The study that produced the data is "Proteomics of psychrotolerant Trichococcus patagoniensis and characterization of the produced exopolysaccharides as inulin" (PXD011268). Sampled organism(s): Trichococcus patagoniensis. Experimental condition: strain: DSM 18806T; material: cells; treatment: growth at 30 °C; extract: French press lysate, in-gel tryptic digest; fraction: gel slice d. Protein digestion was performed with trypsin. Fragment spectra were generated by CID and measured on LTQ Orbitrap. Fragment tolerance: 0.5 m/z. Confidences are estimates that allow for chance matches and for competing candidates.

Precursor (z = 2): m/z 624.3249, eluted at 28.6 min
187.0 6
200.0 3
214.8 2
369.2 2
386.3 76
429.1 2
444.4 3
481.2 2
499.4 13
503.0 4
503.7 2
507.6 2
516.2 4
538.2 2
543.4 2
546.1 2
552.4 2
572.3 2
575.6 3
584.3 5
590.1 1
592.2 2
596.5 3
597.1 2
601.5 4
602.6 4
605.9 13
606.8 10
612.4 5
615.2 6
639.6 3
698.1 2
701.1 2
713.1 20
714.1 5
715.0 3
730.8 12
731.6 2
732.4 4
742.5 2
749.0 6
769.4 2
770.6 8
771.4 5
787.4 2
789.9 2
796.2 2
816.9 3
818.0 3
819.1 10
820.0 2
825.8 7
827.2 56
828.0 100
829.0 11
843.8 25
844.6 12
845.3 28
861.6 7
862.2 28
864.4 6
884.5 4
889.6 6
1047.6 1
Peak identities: 386.3 is y3; 499.4 is y4; 713.1 is y6; 827.2 is y7; 884.5 is y8; 516.2 is y9(2+); 749.0 is b7; 862.2 is b8; 845.3 is b8-17; 615.2 is precursor-18(2+); 714.1 is y6 M+1
Top hit: ESFGNTLIPNR
Assignment confidence: high, 99%
Runners-up: none
Mass error: +3.7 ppm; Bond coverage: 6 of 10; Protein: DNA-directed RNA polymerase subunit beta (rpoB, A0A2T5IJE2); Position in protein: 156-166; Protein's organism: Trichococcus patagoniensis; Neutral mass: 1246.635 Da